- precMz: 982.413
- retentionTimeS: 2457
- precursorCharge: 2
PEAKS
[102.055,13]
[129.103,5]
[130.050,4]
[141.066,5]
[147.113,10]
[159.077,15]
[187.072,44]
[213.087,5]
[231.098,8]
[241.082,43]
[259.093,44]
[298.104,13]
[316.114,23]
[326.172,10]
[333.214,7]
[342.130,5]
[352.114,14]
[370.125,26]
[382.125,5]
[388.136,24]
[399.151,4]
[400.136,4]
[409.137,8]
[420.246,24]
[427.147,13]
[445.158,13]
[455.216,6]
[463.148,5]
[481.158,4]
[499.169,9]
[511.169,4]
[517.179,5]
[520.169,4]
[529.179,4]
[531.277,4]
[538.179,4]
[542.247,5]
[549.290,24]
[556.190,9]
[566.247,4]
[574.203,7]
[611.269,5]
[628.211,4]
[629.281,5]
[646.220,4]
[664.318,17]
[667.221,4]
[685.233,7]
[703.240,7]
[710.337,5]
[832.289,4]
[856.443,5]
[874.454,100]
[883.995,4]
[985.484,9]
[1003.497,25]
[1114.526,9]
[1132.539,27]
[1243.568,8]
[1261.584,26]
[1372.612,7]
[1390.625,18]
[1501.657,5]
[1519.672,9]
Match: GEEEEEEEEPLDESSVK, 0.99
Elemental formula: C79H122N18O40
Bonds covered: 13 of 16
From protein: Beta-catenin-like protein 1 (CTNNBL1, Q8WYA6)
Protein positions: 67-83
Organism: Homo sapiens
Marked peaks: {"immonium E": 102.06, "y1-H2O": 129.10, "y1": 147.11, "a2": 159.08, "b2": 187.07, "EE-CO internal": 231.10, "EE-H2O internal": 241.08, "EE internal": 259.09, "b3-H2O": 298.10, "b3": 316.11, "PLD internal": 326.17, "y3": 333.21, "EEE-H2O internal": 370.13, "EEE internal": 388.14, "y4": 420.25, "b4-H2O": 427.15, "b4": 445.16, "EPLD internal": 455.22, "EEEE internal": 517.18, "y5-H2O": 531.28, "PLDES internal": 542.25, "y5": 549.29, "b5-H2O": 556.19, "b5": 574.20, "PLDESS internal": 629.28, "y6": 664.32, "b6-H2O": 685.23, "b6": 703.24, "b7": 832.29, "y8-H2O": 856.44, "y8": 874.45, "y9-H2O": 985.48, "y9": 1003.50, "y10-H2O": 1114.53, "y10": 1132.54, "y11-H2O": 1243.57, "y11": 1261.58, "y12-H2O": 1372.61, "y12": 1390.63, "y13-H2O": 1501.66, "y13": 1519.67}

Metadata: Taxonomy: Homo sapiens. Conditions of this sample: material: T lymphocyte nuclei; extract: TiO2 phosphopeptide enrichment; silac mix: resting vs IL-2 stimulated 5 min. Method used for fragmentation: HCD.